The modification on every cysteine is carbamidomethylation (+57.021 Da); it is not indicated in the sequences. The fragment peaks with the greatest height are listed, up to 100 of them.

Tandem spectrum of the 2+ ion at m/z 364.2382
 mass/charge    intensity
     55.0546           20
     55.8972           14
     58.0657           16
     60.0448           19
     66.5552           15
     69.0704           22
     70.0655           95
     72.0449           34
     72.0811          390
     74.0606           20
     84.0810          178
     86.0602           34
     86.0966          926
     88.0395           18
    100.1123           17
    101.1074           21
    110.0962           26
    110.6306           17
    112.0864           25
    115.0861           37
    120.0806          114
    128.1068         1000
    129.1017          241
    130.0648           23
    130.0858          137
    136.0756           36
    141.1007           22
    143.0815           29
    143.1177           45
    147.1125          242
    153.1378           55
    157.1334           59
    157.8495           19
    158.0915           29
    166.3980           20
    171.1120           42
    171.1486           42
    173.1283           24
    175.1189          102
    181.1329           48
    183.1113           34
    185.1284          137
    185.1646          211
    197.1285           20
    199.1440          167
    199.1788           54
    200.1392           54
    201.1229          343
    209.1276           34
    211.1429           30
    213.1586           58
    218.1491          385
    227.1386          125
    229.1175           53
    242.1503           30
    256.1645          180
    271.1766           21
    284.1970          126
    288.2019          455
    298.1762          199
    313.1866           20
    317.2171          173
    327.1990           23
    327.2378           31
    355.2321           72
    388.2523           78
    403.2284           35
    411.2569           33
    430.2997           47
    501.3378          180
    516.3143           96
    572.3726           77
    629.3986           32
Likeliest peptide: [+42.0106]-LAAIVAK
Confidence: 90%
Alternatives: none
Calculated mass: 726.4640 Da; Explained intensity: 75%; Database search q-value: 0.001; Source protein: Large ribosomal subunit protein uL13 (RPL13A, P40429); Protein's organism: Homo sapiens
Peak identities: Imm-V 72.0811 | Imm-K-NH3 84.0810 | Imm-L/I 86.0966 | Imm-K 101.1074 | int AA-CO 115.0861 | a(1) 128.1068 | y(1)-H2O 129.1017 | y(1)-NH3 130.0858 | int AA 143.0815 | int VA-CO 143.1177 | y(1) 147.1125 | int AI-CO 157.1334 | int VA 171.1120 | int AI 185.1284 | int IV-CO 185.1646 | a(2) 199.1440 | y(2)-H2O 200.1392 | y(2)-NH3 201.1229 | b(2)-H2O 209.1276 | int IV 213.1586 | y(2) 218.1491 | b(2) 227.1386 | int AAI 256.1645 | int AIV 284.1970 | b(3) 298.1762 | y(3) 317.2171 | parent-H2O(2+) 355.2321 | b(4) 411.2569 | y(4) 430.2997 | y(5) 501.3378 | y(6) 572.3726

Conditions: Origin (species): Homo sapiens. Protease for the digest: trypsin. Note that the data were acquired on Q Exactive HF with HCD fragmentation.